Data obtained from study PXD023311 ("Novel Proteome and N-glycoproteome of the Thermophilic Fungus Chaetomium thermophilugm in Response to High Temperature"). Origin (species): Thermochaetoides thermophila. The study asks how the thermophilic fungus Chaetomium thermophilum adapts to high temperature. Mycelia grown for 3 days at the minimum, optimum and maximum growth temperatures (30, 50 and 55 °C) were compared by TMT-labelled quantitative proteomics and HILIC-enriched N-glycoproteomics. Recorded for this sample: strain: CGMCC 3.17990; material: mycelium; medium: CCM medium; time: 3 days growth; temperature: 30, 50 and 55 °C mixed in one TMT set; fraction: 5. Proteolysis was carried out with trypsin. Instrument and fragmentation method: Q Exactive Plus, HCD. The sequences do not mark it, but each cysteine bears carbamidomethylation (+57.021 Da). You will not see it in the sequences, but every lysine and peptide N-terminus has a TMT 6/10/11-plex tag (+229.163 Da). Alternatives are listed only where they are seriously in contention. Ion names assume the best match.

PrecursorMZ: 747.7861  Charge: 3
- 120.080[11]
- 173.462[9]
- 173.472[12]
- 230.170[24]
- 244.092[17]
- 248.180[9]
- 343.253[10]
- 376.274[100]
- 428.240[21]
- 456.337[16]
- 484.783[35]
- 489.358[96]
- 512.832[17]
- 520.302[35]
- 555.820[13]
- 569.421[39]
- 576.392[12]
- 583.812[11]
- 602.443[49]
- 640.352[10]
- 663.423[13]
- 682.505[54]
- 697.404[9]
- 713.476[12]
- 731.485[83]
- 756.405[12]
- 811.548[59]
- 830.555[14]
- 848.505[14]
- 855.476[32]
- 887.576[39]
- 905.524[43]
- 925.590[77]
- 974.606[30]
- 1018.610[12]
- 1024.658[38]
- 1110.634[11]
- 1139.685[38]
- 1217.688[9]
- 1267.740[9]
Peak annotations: y1 (376.274) | y2 (489.358) | y4 (731.485) | b6 (925.590) | b5 (811.548) | b4 (682.505) | y3 (602.443) | b3 (569.421) | y6 (887.576) | b7 (1024.658) | b8 (1139.685) | y7 (974.606) | whole tag (230.170) | int. EN (244.092) | b2 (456.337) | y5 (830.555) | y4-H2O (713.476) | b1 (343.253) | b9 (1267.740) | y9 (1217.688)
Candidate peptides: {"ILLLENVN(deam)QSGVEILK": "98%"}
Precursor mass error: -1.5 ppm; Bond coverage: 15 of 15; Protein's organism: Chaetomium thermophilum; Neutral mass: 2240.336 Da